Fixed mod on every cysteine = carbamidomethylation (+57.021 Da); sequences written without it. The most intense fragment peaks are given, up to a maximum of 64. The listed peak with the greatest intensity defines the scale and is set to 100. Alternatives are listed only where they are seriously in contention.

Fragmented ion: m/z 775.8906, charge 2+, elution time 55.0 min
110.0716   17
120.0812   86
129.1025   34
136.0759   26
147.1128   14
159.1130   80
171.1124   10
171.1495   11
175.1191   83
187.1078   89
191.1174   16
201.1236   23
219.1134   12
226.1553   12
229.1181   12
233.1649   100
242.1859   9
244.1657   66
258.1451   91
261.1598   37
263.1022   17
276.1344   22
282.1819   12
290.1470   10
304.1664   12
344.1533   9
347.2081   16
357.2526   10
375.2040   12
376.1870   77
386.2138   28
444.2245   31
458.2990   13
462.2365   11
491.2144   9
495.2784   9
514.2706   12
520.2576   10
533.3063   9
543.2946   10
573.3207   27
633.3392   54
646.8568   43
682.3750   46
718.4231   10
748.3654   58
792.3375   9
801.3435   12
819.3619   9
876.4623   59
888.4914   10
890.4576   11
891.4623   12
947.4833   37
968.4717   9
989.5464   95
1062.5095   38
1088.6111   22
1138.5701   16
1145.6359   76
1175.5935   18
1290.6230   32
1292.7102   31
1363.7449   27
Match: IFDLDGDGPYTLPK
Match probability: 99%
Calculated mass: 1549.7664 Da | Error: +0.1 ppm | Bond coverage: 9 of 13 | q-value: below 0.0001 | Residues the ladder does not order: I1-F2, D7-Y10
What each peak is:
110.0716   17 [?]
120.0812   86 [F immonium]
129.1025   34 [y1-H2O]
136.0759   26 [Y immonium]
147.1128   14 [y1]
159.1130   80 [?]
171.1124   10 [?]
171.1495   11 [?]
175.1191   83 [?]
187.1078   89 [?]
191.1174   16 [?]
201.1236   23 [?]
219.1134   12 [?]
226.1553   12 [y2-H2O]
229.1181   12 [?]
233.1649   100 [a2]
242.1859   9 [?]
244.1657   66 [y2]
258.1451   91 [?]
261.1598   37 [b2]
263.1022   17 [?]
276.1344   22 [?]
282.1819   12 [?]
290.1470   10 [?]
304.1664   12 [?]
344.1533   9 [?]
347.2081   16 [?]
357.2526   10 [y3]
375.2040   12 [?]
376.1870   77 [b3]
386.2138   28 [?]
444.2245   31 [?]
458.2990   13 [y4]
462.2365   11 [?]
491.2144   9 [int. FDLD]
495.2784   9 [?]
514.2706   12 [?]
520.2576   10 [?]
533.3063   9 [?]
543.2946   10 [?]
573.3207   27 [?]
633.3392   54 [?]
646.8568   43 [?]
682.3750   46 [?]
718.4231   10 [?]
748.3654   58 [?]
792.3375   9 [?]
801.3435   12 [?]
819.3619   9 [?]
876.4623   59 [?]
888.4914   10 [?]
890.4576   11 [y8]
891.4623   12 [y8+i]
947.4833   37 [y9]
968.4717   9 [?]
989.5464   95 [?]
1062.5095   38 [y10]
1088.6111   22 [?]
1138.5701   16 [?]
1145.6359   76 [?]
1175.5935   18 [y11]
1290.6230   32 [y12]
1292.7102   31 [?]
1363.7449   27 [?]
Looks chimeric with: SVAFGVLKDLMVDR [z=2] - y1 175.1191, b2 187.1078, b3 258.1451, y2 290.1470, b5 462.2365, y4 520.2576, y5 633.3392, y6 748.3654, y7 876.4623, y8 989.5464, y9 1088.6111, y10 1145.6359, y11 1292.7102, y12 1363.7449

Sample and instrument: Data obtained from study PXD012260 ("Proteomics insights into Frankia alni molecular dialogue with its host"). Species sampled: Frankia alni ACN14a. The sample: strain: ACN14a. Digestion of the proteins employed trypsin. Tandem mass spectra were obtained on Q Exactive.